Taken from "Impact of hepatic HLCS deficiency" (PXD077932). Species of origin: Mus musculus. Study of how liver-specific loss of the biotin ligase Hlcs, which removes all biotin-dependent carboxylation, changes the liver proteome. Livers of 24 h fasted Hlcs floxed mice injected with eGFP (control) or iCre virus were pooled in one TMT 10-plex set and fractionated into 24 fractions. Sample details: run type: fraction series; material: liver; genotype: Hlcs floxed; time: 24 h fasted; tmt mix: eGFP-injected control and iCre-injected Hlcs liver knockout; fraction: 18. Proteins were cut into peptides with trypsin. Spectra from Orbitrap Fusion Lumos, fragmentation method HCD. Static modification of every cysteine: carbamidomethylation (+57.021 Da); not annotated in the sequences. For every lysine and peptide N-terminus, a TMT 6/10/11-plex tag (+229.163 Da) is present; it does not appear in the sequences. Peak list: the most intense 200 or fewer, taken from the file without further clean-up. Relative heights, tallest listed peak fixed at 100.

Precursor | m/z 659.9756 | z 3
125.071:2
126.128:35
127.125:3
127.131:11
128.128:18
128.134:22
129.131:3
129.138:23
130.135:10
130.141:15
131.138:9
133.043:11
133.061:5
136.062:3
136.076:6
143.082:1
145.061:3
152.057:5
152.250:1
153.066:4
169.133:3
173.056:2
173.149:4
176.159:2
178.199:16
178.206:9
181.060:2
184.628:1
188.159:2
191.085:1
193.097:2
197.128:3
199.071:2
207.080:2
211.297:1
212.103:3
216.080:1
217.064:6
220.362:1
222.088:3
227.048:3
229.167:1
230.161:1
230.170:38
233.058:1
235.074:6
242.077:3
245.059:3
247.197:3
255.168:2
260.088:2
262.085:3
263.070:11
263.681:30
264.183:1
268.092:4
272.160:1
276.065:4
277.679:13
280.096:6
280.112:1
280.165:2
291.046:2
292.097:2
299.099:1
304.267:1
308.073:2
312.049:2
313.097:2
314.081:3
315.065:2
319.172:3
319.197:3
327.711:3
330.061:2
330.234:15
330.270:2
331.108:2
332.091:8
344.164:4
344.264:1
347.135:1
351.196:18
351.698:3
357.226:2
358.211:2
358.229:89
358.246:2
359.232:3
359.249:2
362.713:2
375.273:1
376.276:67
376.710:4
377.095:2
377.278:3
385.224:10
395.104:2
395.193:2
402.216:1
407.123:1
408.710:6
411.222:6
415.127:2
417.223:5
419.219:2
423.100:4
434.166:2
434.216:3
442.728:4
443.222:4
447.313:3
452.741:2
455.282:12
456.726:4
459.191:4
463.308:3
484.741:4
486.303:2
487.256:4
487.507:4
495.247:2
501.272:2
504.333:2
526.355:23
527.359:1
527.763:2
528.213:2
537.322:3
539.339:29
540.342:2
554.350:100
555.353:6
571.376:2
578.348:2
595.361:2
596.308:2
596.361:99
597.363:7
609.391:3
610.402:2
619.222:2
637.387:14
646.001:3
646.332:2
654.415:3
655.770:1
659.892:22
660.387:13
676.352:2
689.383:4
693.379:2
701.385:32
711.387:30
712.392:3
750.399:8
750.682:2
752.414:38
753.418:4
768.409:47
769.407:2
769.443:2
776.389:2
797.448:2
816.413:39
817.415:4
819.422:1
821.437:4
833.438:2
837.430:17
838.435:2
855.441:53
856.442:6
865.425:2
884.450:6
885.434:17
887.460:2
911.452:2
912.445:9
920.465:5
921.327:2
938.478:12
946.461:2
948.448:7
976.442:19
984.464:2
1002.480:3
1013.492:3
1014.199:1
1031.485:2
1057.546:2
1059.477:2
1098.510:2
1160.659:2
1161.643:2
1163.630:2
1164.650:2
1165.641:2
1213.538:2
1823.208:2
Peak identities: 376.28 y1, 539.34 y2, 596.36 y3, 711.39 y4, 768.41 y5, 855.44 y6, 1002.48 y7, 358.23 b1, 455.28 b2, 554.35 b3, 701.39 b4, 816.41 b5, 976.44 b6, 578.35 y3-H2O, 693.38 y4-H2O, 750.40 y5-H2O, 837.43 y6-H2O, 419.22 y6-H2O++, 938.48 y7-CH4SO, 984.46 y7-H2O, 1098.51 y8-CH4SO, 1213.54 y9-CH4SO, 537.32 b3-NH3, 637.39 b4-CH4SO, 752.41 b5-CH4SO, 912.45 b6-CH4SO, 1059.48 b7-CH4SO, 330.23 a1, 526.36 a3, 948.45 a6, 145.06 int SG, 169.13 int PV-CO, 173.06 int GD, 197.13 int PV, 207.08 int M[Oxidation]S-CO, 217.06 int M[Oxidation]S-H2O, 235.07 int M[Oxidation]S, 242.08 int SGD-H2O, 260.09 int SGD, 263.07 int M[Oxidation]D, 276.07 int DC, 292.10 int M[Oxidation]SG, 308.07 int CM[Oxidation], 344.16 int PVM[Oxidation], 377.10 int CM[Oxidation]S-H2O, 395.10 int CM[Oxidation]S, 407.12 int M[Oxidation]SGD, 423.10 int M[Oxidation]DC, 459.19 int PVM[Oxidation]D, 619.22 int PVM[Oxidation]DC, 133.04 imm C(cam), 136.08 imm Y, 230.17 whole tag, 126.13 reporter ion, 127.13 reporter ion, 127.13 reporter ion, 128.13 reporter ion, 128.13 reporter ion, 129.13 reporter ion, 129.14 reporter ion, 130.14 reporter ion, 130.14 reporter ion, 131.14 reporter ion, 359.23 b1 M+1, 377.28 y1 M+1, 527.36 a3 M+1, 540.34 y2 M+1, 555.35 b3 M+1, 597.36 y3 M+1, 712.39 y4 M+1, 753.42 b5-CH4SO M+1, 769.41 y5 M+1, 817.42 b5 M+1, 838.44 y6-H2O M+1, 856.44 y6 M+1
Best candidate: QPVM[Oxidation]DCM[Oxidation]SGDGYK [confident]
Mods: oxidation on M4 and oxidation on M7
Formula: C76[13C]8H134N18[15N]2O28S3
Theoretical neutral mass: 1976.9048 Da
Error: +0.1 ppm
Explained intensity: 72%
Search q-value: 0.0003
Species: Mus musculus
Measured neutral mass: 1976.905 Da